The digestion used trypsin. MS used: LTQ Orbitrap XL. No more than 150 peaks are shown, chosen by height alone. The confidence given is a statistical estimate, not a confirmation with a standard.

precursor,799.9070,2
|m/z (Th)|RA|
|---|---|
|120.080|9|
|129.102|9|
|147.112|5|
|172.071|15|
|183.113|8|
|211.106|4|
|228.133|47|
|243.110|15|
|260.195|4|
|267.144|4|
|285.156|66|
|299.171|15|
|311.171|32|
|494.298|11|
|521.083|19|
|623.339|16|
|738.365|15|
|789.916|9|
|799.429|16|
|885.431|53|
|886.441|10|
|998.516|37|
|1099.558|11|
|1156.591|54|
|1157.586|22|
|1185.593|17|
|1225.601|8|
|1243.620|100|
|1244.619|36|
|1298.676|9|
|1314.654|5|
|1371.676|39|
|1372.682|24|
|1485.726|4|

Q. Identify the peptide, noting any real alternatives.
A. INGASGTLFDESFLK, probability 99%

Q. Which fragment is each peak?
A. 1243.62 y11 | 285.16 b3 | 1156.59 y10 | 885.43 y7 | 228.13 b2 | 1371.68 y13 | 998.52 y8 | 1244.62 y11 iso1 | 1372.68 y13 iso1 | 1157.59 y10 iso1 | 623.34 y5 | 172.07 int. NG | 243.11 int. NGA | 738.37 y6 | 494.30 y4 | 1099.56 y9 | 886.44 y7 iso1 | 129.10 y1-H2O | 120.08 Imm-F | 1225.60 y11-H2O | 1314.65 y12 | 147.11 y1 | 211.11 b2-NH3 | 260.20 y2 | 267.14 b3-H2O | 1485.73 y14

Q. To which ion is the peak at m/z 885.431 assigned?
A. Peak at m/z 885.431, assigned y7: the last 7 residues (FDESFLK), charge 1+.

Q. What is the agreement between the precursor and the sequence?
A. The theoretical m/z is 799.9067, which gives an error of +0.4 ppm.

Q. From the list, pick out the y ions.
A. y1, y2, y4, y5, y6, y7, y8, y9, y10, y11, y12, y13 and y14.